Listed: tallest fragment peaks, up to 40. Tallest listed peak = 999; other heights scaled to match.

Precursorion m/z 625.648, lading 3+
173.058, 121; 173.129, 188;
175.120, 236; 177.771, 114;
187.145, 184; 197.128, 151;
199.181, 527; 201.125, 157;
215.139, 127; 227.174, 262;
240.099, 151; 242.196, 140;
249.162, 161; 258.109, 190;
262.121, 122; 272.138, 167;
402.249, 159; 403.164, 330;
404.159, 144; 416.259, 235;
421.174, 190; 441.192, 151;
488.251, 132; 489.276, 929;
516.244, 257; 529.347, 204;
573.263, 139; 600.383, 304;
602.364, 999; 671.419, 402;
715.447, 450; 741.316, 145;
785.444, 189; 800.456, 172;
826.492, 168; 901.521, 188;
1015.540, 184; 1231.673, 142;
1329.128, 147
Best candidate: EQYLYYGDQLLSLNR (prob. 99%)
PTMs: none
Chemical formula: C85H127N21O27
Share of listed intensity explained: 59%
Backbone bonds with an ion: 8 of 14
Source protein: Tryptase beta-2 (Tpsb2, P21845)
Protein's organism: Mus musculus
Peak identities: int(LS-28) at 173.129 | y1 at 175.120 | int(LL-28) at 199.181 | int(LS) at 201.125 | int(LL) at 227.174 | b2-18 at 240.099 | b2 at 258.109 | y2-17 at 272.138 | y3 at 402.249 | b3-18 at 403.164 | b3 at 421.174 | y4 at 489.276 | b4-18 at 516.244 | y5 at 602.364 | y6 at 715.447 | y7-17 at 826.492 | y9 at 1015.540

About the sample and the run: Sample species: Mus musculus. Peptides were generated by digestion with trypsin. Peptides were fragmented with HCD and the spectra were recorded on Orbitrap Exploris 480.